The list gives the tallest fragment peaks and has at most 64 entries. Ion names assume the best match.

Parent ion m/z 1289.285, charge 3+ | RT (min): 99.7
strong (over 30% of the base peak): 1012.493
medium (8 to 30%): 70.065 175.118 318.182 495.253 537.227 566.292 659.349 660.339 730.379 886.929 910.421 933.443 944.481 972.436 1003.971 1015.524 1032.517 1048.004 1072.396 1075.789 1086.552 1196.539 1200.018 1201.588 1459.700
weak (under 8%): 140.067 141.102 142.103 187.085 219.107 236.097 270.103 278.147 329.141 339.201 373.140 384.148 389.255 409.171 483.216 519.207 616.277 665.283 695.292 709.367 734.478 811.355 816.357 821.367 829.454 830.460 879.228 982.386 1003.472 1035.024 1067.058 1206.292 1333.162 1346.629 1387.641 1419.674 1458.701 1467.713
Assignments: y1 = 175.118, y6 = 659.349, y7 = 730.379, y8 = 829.454, y9 = 944.481, y10 = 1015.524, y11 = 1086.552, y12 = 1201.588, y13 = 1387.641, y14 = 1458.701, y20(2+) = 1012.493, y21(2+) = 1048.004, b3 = 318.182, b9 = 933.443, b10 = 1032.517, b13 = 1346.629, y20-H2O(2+) = 1003.472, y20-NH3(2+) = 1003.971, int. GPDN = 384.148, int. PPTAQ = 495.253, int. PPTAQA = 566.292, imm P = 70.065, y8 M+1 = 830.460, y14 M+1 = 1459.700
Best candidate: VFAVGDC(+57.02)ALVEQGPDNVAPPTAQAAWDAADVAGENIAR
Confidence: 0.90
Competing matches: none in contention
Matched intensity: 56%
Backbone bonds with an ion: 16 of 37
Source protein: NAD(P)/FAD-dependent oxidoreductase (ndh, I3R533)
Protein positions: 284-321
Protein's organism: Haloferax mediterranei
Precursor neutral mass: 3864.833 Da

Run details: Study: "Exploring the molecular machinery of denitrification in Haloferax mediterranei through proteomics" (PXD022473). Sample from Haloferax mediterranei ATCC 33500. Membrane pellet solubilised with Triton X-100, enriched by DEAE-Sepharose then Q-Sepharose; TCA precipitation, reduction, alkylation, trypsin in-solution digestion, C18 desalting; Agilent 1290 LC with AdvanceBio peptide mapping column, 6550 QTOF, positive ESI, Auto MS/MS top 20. Enzyme used for proteolysis: trypsin. Fragmentation used: CID.